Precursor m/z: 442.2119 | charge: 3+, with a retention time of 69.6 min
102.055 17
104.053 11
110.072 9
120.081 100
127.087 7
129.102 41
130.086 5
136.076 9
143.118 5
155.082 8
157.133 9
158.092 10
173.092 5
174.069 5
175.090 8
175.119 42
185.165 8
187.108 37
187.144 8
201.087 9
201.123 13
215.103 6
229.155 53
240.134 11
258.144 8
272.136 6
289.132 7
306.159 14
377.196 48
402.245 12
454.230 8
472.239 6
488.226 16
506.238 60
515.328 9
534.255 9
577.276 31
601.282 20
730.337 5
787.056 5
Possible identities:
  DVKEEFAEAMR: 99%
Molecular formula: C56H89N15O20S
Calculated monoisotopic mass: 1323.6129 Da
Precursor error: +0.7 ppm
Share of listed intensity explained: 68%
Bond coverage: 8 of 10
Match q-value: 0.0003
Protein match: Tripeptidyl-peptidase 2 (tpp2, A0A8C4GJ14)
Protein positions: 1050-1060
Species: Dicentrarchus labrax
Precursor neutral mass: 1323.614 Da
Order not shown by the fragments: D1-V2, K3-E4
Explained peaks: [(102.055, "imm(E)"), (104.053, "imm(M)"), (120.081, "imm(F)"), (158.092, "y1-NH3+"), (173.092, "int(AE-CO)"), (175.119, "y1+"), (187.108, "a2+"), (201.087, "int(AE)"), (215.103, "b2+"), (240.134, "int(KE-H2O)"), (258.144, "int(KE)"), (289.132, "y2-NH3+"), (306.159, "y2+"), (377.196, "y3+"), (454.230, "b4-H2O+"), (472.239, "b4+"), (488.226, "y4-H2O+"), (506.238, "y4+"), (534.255, "int(KEEF)"), (577.276, "y5+"), (601.282, "b5+"), (730.337, "b6-H2O+")]

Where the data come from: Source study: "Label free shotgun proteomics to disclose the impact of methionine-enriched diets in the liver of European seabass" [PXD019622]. The specimen is from Dicentrarchus labrax. Liver protein extracted in urea/thiourea/CHAPS, 2-D cleanup, SP3 preparation, Trypsin/LysC digestion; nanoLC on 50 cm C18 EASY-Spray column coupled to Q Exactive, positive DDA top-10 HCD; TOP3 precursor-intensity label-free quantification. Digestion enzyme: trypsin. What were the spectra measured on? Q Exactive.